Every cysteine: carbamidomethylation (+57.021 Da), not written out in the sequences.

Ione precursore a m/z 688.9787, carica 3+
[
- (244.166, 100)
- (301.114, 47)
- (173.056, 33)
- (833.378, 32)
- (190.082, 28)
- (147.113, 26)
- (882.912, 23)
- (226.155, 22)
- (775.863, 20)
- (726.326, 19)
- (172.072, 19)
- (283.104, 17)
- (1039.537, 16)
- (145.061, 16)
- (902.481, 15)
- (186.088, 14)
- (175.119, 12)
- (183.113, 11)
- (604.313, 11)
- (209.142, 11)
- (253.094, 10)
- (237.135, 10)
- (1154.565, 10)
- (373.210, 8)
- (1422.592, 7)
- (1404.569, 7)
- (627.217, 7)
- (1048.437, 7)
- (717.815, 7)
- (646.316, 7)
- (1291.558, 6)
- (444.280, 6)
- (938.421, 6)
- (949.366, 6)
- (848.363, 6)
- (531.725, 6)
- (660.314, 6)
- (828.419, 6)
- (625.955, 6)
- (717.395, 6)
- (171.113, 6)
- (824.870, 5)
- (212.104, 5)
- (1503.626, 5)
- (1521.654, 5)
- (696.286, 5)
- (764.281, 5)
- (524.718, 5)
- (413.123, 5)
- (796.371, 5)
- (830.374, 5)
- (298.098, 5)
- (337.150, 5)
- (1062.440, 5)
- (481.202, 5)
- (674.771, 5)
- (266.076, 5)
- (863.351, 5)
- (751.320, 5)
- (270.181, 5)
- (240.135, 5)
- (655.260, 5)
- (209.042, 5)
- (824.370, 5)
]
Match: DGQVDVCHDHGQICSLPK
Estimated confidence: firm
Modified residues: only the fixed ones
Elemental formula: C84H133N27O30S2
Calculated monoisotopic mass: 2063.9153 Da
Share of listed intensity explained: 65%
Bond coverage: 14 of 17
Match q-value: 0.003
Specificity: one end was not made by the enzyme
Stretches of unproven order: D1-G2, G11-Q12, S15-L16
Annotation: {"y2": 244.166, "b3": 301.114, "b2": 173.056, "y14^2": 833.378, "y1": 147.113, "y15^2": 882.912, "y2-H2O": 226.155, "y13^2": 775.863, "y12^2": 726.326, "b3-H2O": 283.104, "y9": 1039.537, "a2": 145.061, "y8": 902.481, "internal-GQ": 186.088, "y5": 604.313, "internal-HD": 253.094, "y10": 1154.565, "y12-NH3^2": 717.815, "y11^2": 646.316, "y4": 444.280, "y16-NH3^2": 938.421, "y6": 717.395, "y14-NH3^2": 824.870, "internal-CHD": 413.123, "internal-CH": 298.098, "b12^2": 674.771, "y14-H2O^2": 824.370}

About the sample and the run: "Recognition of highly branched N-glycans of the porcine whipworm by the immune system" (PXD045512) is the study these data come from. Sample species: Trichuris suis. Cleaved with trypsin. The measurements were made on Q Exactive.